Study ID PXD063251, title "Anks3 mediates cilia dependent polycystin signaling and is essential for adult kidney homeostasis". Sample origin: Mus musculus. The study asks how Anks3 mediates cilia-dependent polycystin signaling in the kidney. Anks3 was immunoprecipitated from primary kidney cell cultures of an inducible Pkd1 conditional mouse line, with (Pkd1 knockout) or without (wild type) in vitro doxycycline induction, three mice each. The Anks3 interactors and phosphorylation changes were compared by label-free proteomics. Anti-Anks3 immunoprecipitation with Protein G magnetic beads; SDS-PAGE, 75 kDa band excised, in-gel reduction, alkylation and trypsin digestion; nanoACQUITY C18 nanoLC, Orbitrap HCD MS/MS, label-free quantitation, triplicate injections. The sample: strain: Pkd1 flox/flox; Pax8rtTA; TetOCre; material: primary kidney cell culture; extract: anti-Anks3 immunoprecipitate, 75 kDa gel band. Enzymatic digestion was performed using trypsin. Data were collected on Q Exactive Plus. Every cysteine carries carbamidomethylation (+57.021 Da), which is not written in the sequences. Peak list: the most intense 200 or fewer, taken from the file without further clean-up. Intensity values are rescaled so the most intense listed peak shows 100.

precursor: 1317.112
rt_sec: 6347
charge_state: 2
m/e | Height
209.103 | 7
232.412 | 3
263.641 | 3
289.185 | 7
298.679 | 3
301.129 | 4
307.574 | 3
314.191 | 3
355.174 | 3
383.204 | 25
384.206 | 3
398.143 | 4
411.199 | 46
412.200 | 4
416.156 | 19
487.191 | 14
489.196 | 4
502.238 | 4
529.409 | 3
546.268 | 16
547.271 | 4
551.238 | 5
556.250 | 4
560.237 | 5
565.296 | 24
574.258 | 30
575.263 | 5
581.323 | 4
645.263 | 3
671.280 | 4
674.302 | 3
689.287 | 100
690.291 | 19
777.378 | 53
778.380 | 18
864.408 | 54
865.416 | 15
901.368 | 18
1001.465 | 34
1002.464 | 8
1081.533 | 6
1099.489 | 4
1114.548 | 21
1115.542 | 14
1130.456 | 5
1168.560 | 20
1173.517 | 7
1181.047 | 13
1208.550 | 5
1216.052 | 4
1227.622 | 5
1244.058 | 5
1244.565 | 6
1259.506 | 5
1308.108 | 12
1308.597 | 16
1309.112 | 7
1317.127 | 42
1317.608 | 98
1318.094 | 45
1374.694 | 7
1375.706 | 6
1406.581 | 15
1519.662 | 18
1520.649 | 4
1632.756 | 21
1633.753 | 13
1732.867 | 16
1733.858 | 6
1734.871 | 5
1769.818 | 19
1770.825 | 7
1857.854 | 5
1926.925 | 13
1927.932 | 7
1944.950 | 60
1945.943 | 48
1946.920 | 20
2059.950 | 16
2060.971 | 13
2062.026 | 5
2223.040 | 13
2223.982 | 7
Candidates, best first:
1. TTAHYDPDTQEFILHSPDFEAAK	firm
PTMs: none
Theoretical neutral mass: 2632.2082 Da
Matched intensity: 73%
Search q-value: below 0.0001
Species: Mus musculus
Neutral mass: 2632.209 Da
Residues whose order the peaks leave open: A3-H4, P7-D8, T9-Q10, P17-D18, F19-E20
Fragment assignments: [(289.185, "y3 +AAK"), (565.296, "y5 +FE"), (777.378, "y7 +PD"), (864.408, "y8 +S"), (1001.465, "y9 +H"), (1114.548, "y10 +L"), (1227.622, "y11 +I"), (1374.694, "y12 +F"), (1732.867, "y15 +TQE"), (1944.950, "y17 +PD"), (2059.950, "y18 +D"), (2223.040, "y19 +Y"), (1216.052, "y21^2 +AH"), (411.199, "b4"), (574.258, "b5 +Y"), (689.287, "b6 +D"), (901.368, "b8 +PD"), (1130.456, "b10 +TQ"), (1259.506, "b11 +E"), (1406.581, "b12 +F"), (1519.662, "b13 +I"), (1632.756, "b14 +L"), (1769.818, "b15 +H"), (1208.550, "b21^2"), (1244.058, "b22^2 +A"), (1926.925, "y17-H2O"), (556.250, "b5-H2O"), (671.280, "b6-H2O"), (1099.489, "b19-H2O^2"), (383.204, "a4"), (546.268, "a5"), (1308.108, "p-H2O^2"), (209.103, "int(AH)"), (301.129, "int(HY)"), (416.156, "int(HYD)"), (487.191, "int(AHYD)"), (489.196, "int(PDFE)"), (560.237, "int(PDFEA)"), (384.206, "a4 M+1"), (412.200, "b4 M+1"), (547.271, "a5 M+1"), (575.263, "b5 M+1"), (690.291, "b6 M+1"), (778.380, "y7 M+1"), (865.416, "y8 M+1"), (1002.464, "y9 M+1"), (1115.542, "y10 M+1"), (1244.565, "b22^2 M+1"), (1375.706, "y12 M+1"), (1633.753, "b14 M+1"), (1733.858, "y15 M+1"), (1734.871, "y15 M+2"), (1770.825, "b15 M+1"), (1927.932, "y17-H2O M+1"), (1945.943, "y17 M+1"), (2060.971, "y18 M+1")]